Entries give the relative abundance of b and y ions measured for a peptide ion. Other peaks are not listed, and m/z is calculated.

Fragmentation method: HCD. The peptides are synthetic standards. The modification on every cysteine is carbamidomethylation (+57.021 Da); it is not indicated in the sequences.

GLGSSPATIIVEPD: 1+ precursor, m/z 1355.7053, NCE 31
<peaks>
[784.420,100] <b9>
[897.504,44] <b10>
[671.336,40] <b8>
[996.572,32] <b11>
[1125.615,29] <b12>
[231.098,23] <y2>
[402.198,19] <b5>
[570.288,19] <b7>
</peaks>

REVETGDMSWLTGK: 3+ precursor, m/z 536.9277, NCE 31
<peaks>
[787.358,100] <b7>
[691.377,73] <y6>
[514.262,47] <b4>
[305.182,42] <y3>
[604.345,36] <y5>
[418.266,32] <y4>
[822.418,20] <y7>
[147.113,18] <y1>
[204.134,18] <y2>
[672.331,17] <b6>
[918.399,16] <b8>
[385.219,15] <b3>
[615.310,14] <b5>
[1005.431,13] <b9>
[937.445,10] <y8>
[994.466,8] <y9>
[411.713,5] <y7++>
[1191.510,5] <b10>
[286.151,4] <b2>
[308.158,4] <b5++>
[503.219,3] <b9++>
[346.192,2] <y6++>
</peaks>

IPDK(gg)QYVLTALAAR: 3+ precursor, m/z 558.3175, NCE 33
<peaks>
[602.362,100] <y6>
[715.446,74] <y7>
[501.314,53] <y5>
[430.277,39] <y4>
[317.193,20] <y3>
[958.499,20] <b7>
[859.431,19] <b6>
[696.367,11] <b5>
[814.515,9] <y8>
[175.119,8] <y1>
[246.156,5] <y2>
[430.219,5] <b6++>
[479.753,5] <b7++>
[780.431,5] <y13++>
[1071.583,4] <b8>
[568.309,3] <b4>
[977.578,3] <y9>
[211.144,2] <b2>
[301.685,2] <y6++>
[326.171,2] <b3>
[215.642,1] <y4++>
[348.687,1] <b5++>
[358.227,1] <y7++>
[536.295,1] <b8++>
[586.819,1] <b9++>
[622.338,1] <b10++>
[1105.636,1] <y10>
</peaks>

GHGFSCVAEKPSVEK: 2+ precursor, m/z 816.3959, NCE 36
<peaks>
[195.088,100] <b2>
[559.309,71] <y5>
[252.109,55] <b3>
[687.404,19] <y6>
[887.483,17] <y8>
[945.388,17] <b9>
[276.155,13] <y2>
[147.113,12] <y1>
[1233.614,11] <y11>
[1437.704,11] <y13>
[399.178,10] <b4>
[462.256,10] <y4>
[646.240,10] <b6>
[745.309,9] <b7>
[375.224,8] <y3>
[986.552,8] <y9>
[486.210,6] <b5>
[1146.582,6] <y10>
[787.885,3] <y14++>
[444.245,2] <y8++>
[719.356,2] <y13++>
</peaks>